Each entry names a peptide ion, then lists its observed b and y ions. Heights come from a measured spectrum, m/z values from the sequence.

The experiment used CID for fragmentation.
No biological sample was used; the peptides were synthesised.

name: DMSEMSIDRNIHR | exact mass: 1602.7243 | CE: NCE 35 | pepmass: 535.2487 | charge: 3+
# M/Z	RelativeIntensity	ion
679.336	100	y11^2+
635.820	15	y10^2+
571.298	12	y9^2+
505.778	9	y8^2+
247.075	6	b2
348.207	2	y5^2+
405.720	2	y6^2+
462.262	2	y7^2+
334.107	1	b3
463.149	1	b4
646.784	1	b11^2+
744.856	1	y12^2+

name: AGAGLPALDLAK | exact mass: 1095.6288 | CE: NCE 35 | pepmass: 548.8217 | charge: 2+
# M/Z	RelativeIntensity	ion
727.435	100	y7
370.208	42	b5
513.303	4	y11^2+
897.540	4	y9
257.124	3	b4
484.792	3	y10^2+
364.221	2	y7^2+
446.261	2	y4
651.382	2	b8
840.519	2	y8
766.409	1	b9

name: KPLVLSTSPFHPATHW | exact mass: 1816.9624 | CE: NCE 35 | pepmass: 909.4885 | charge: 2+
# M/Z	RelativeIntensity	ion
1207.683	100	b11
807.444	99	b15^2+
611.294	97	y5
992.474	59	y8
1267.585	49	y11
845.441	45	y15^2+
826.503	39	b8
1079.506	35	y9
1380.670	33	y12
1180.553	28	y10
739.471	26	b7
551.392	24	b5
342.156	16	y2
740.373	16	y13^2+
748.353	16	y6
1479.738	16	y13
438.307	15	b4
1070.625	15	b10
638.424	14	b6
1375.773	12	b13
1476.821	12	b14
443.204	10	y3
796.915	8	y14^2+
339.239	6	b3
895.421	6	y7
514.241	5	y4
688.390	5	b13^2+
1592.822	5	y14
738.914	4	b14^2+
604.345	3	b11^2+
690.838	3	y12^2+
1304.736	3	b12
496.741	2	y8^2+
634.296	2	y11^2+
923.556	1	b9
1689.875	1	y15

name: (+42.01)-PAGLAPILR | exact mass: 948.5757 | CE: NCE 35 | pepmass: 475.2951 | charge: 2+
# M/Z	RelativeIntensity	ion
569.377	100	y5
498.340	77	y4
381.213	58	b4
452.250	55	b5
268.129	30	b3
739.482	16	y7
682.461	12	y6
211.108	9	b2
810.520	5	y8
775.471	3	b8
175.119	2	y1
288.203	2	y2
662.387	1	b7

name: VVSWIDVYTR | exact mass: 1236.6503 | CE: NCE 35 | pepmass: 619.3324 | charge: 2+
# M/Z	RelativeIntensity	ion
1039.521	100	y8
653.325	45	y5
766.409	45	y6
520.264	27	y8^2+
585.340	19	b5
439.230	18	y3
952.489	15	y7
199.144	11	b2
799.435	9	b7
472.255	7	b4
276.167	6	y2
538.298	6	y4
286.176	5	b3
700.366	4	b6
962.498	4	b8
569.798	2	y9^2+
1063.546	2	b9